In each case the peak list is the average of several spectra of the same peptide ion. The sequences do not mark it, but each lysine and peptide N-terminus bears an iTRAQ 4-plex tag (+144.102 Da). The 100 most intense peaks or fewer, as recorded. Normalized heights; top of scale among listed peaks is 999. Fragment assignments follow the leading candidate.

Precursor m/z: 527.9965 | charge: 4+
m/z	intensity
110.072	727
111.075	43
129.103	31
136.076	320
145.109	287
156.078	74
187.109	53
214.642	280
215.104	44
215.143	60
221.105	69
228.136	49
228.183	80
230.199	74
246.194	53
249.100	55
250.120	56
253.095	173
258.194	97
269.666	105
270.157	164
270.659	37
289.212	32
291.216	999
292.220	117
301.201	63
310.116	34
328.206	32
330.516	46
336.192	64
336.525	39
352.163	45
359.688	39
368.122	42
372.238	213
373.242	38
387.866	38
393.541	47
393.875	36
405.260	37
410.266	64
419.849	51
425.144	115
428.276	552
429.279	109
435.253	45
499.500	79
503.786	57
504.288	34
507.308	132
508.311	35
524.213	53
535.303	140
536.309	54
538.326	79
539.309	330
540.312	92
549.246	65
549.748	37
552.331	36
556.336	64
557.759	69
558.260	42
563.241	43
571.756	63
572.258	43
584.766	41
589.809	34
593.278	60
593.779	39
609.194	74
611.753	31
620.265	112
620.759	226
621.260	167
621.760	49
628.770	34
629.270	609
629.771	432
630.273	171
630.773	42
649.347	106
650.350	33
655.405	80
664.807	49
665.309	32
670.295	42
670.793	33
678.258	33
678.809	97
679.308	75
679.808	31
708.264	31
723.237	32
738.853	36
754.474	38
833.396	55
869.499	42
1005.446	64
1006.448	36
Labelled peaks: 291.216 y1 +K, 428.276 y2 +H, 214.642 y2²⁺, 556.336 y3 +Q, 655.405 y4 +V, 328.206 y4²⁺, 754.474 y5 +V, 869.499 y6 +D, 435.253 y6²⁺, 503.786 y7²⁺ +H, 336.192 y7³⁺, 589.809 y9²⁺ +GD, 393.541 y9³⁺, 258.194 b1 +I, 372.238 b2 +N, 535.303 b3 +Y, 649.347 b4 +N, 678.258 b10²⁺, 410.266 y2-H2O, 538.326 y3-H2O, 539.309 y3-NH3, 270.157 y3-NH3²⁺, 738.853 y12-H3PO4²⁺, 833.396 b6-H3PO4, 1005.446 b8-H3PO4, 571.756 b9-H3PO4²⁺, 629.270 b10-H3PO4²⁺, 678.809 b11-H3PO4²⁺, 230.199 a1, 507.308 a3, 187.109 int DV-CO, 215.104 int DV, 228.136 int VQ, 253.095 int DH, 310.116 int GDH, 352.163 int HDV, 368.122 int DHD, 425.144 int DGDH, 110.072 immonium H, 136.076 immonium Y, 145.109 intact tag, 111.075 immonium H 13C, 215.143 y2²⁺ 13C, 270.659 y3-NH3²⁺ 13C, 292.220 y1 13C, 336.525 y7³⁺ 13C, 373.242 b2 13C, 393.875 y9³⁺ 13C, 429.279 y2 13C, 504.288 y7²⁺ 13C, 508.311 a3 13C, 536.309 b3 13C, 540.312 y3-NH3 13C, 572.258 b9-H3PO4²⁺ 13C, 629.771 b10-H3PO4²⁺ 13C, 630.273 b10-H3PO4²⁺ 13C2, 630.773 b10-H3PO4²⁺ 13C3, 650.350 b4 13C, 679.308 b11-H3PO4²⁺ 13C, 679.808 b11-H3PO4²⁺ 13C2, 1006.448 b8-H3PO4 13C
Suggested sequence: INYNS(+79.97)DGDHDVVQHK
Confidence: confident
Formula: C81[13C]6H134N25[15N]2O32P; Theoretical neutral mass: 2107.9568 Da; Order not fixed by the main ion series: S5-D6, G7-D8

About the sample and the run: The sample is from Plasmodium falciparum. Frag. method: HCD.